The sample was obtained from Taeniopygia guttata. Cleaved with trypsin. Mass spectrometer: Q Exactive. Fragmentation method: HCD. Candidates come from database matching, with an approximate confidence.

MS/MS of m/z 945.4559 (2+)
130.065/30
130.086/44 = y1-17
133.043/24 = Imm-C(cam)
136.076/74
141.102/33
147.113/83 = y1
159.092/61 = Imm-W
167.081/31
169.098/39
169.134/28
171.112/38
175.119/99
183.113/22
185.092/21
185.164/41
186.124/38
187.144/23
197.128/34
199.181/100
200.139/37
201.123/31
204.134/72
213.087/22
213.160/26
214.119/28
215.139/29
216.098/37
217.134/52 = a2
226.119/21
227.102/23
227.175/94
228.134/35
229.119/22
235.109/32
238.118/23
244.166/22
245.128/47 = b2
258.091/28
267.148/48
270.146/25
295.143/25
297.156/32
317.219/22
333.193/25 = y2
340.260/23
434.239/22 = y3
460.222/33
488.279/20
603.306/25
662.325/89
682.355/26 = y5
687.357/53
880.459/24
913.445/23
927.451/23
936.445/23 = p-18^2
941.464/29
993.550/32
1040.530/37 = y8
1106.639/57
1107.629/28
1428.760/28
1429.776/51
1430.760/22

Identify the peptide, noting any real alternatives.
- FPFSENQVC(cam)VTFTWK (0.90)

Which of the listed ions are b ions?
b2.

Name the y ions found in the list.
y1, y2, y3, y5 and y8.

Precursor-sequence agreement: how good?
With a calculated m/z of 945.4482, the error comes to +8.2 ppm.